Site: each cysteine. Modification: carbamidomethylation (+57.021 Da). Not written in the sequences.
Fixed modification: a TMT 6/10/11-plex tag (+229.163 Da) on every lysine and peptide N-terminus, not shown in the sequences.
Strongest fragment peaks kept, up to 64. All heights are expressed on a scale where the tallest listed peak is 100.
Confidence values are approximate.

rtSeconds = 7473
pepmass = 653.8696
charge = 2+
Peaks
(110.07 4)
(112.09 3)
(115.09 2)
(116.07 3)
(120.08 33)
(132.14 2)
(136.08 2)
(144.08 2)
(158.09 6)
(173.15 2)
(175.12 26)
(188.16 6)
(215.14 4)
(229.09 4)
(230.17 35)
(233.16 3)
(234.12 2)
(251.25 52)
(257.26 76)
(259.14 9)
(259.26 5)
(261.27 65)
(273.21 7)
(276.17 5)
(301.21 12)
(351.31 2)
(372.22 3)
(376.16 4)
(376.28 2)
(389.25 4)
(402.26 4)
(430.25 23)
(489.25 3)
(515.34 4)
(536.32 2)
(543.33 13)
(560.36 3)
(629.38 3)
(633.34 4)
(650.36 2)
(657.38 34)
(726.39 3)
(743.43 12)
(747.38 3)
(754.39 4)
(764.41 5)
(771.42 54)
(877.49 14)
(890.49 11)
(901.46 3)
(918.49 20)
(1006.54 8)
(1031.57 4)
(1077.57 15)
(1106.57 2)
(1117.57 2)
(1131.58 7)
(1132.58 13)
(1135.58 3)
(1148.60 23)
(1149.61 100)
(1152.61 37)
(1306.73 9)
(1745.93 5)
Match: AELNNFLTR (almost certain)
Molecular formula: C55[13C]4H96N15[15N]O17; Monoisotopic mass: 1305.7244 Da; Error: +0.2 ppm; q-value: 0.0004; Measured neutral mass: 1305.725 Da
Peak identities: y1 at 175.12; y2 at 276.17; y3 at 389.25; y4 at 536.32; y5 at 650.36; y6 at 764.41; y7 at 877.49; y8 at 1006.54; b1 at 301.21; b2 at 430.25; b3 at 543.33; b4 at 657.38; b5 at 771.42; b6 at 918.49; b7 at 1031.57; y1-17 at 158.09; y2-17 at 259.14; y3-17 at 372.22; y5-17 at 633.34; y6-17 at 747.38; b5-17 at 754.39; b6-17 at 901.46; a1 at 273.21; a2 at 402.26; a3 at 515.34; a4 at 629.38; a5 at 743.43; a6 at 890.49; parent at 1306.73; int(NNF) at 376.16; int(LNNF) at 489.25; Imm-R-17 at 112.09; Imm-F at 120.08; cleaved tag at 230.17

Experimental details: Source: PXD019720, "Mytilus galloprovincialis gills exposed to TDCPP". The analysed material came from Mytilus galloprovincialis. Sample conditions: run type: fraction series; material: gills; mixed conditions: control, solvent control (acetone) and TDCPP 10 µg/L at 7 and 28 days; extract: high pH reversed-phase peptide fraction; fraction: fraction 5. Proteins were digested with trypsin. The data come from LTQ Orbitrap Elite.